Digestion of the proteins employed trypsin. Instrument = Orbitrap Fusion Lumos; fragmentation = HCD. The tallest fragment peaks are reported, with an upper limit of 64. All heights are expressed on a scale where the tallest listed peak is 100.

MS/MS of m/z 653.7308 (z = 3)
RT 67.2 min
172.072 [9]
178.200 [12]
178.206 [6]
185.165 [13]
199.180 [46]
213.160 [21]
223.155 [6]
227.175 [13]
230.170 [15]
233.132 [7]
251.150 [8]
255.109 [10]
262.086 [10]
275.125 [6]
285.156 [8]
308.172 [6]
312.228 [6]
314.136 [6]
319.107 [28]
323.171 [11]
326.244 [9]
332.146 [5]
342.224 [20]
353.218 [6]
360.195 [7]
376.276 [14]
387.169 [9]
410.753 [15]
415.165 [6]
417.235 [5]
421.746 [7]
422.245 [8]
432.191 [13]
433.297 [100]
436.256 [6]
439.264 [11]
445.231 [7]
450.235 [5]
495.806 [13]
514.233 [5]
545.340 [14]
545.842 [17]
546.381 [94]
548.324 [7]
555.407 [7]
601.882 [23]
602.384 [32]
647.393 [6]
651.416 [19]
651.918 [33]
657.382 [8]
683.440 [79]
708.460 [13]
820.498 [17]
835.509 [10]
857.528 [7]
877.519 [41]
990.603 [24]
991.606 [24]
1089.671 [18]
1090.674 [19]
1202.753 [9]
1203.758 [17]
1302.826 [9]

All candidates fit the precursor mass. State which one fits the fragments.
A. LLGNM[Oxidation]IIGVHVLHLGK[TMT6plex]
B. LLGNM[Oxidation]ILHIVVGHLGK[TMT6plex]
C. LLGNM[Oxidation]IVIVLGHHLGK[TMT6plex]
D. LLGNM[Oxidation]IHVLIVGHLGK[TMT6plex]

C: LLGNM[Oxidation]IVIVLGHHLGK[TMT6plex].

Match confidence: 99%
Marked peaks: internal-GN = 172.072 | internal-IV-CO = 185.165 | a_2 = 199.180 | internal-IV = 213.160 | internal-HL-CO = 223.155 | b_2 = 227.175 | tag ion = 230.170 | internal-HL = 251.150 | internal-NM[Oxidation] = 262.086 | internal-HH = 275.125 | internal-LGN = 285.156 | internal-LGH = 308.172 | internal-VIV = 312.228 | internal-GNM[Oxidation] = 319.107 | internal-IVI = 326.244 | internal-GHH = 332.146 | y_4²⁺ = 342.224 | internal-M[Oxidation]IV = 360.195 | y_1 = 376.276 | y_5²⁺ = 410.753 | internal-LGNM[Oxidation] = 432.191 | y_2 = 433.297 | y_6²⁺ = 439.264 | internal-LGHH = 445.231 | y_7²⁺ = 495.806 | y_8²⁺ = 545.340 | y_8²⁺ 13C = 545.842 | y_3 = 546.381 | y_9²⁺ = 601.882 | y_9²⁺ 13C = 602.384 | y_10²⁺ = 651.416 | y_4 = 683.440 | y_5 = 820.498 | y_6 = 877.519 | y_7 = 990.603 | y_7 13C = 991.606 | y_8 = 1089.671 | y_8 13C = 1090.674 | y_9 = 1202.753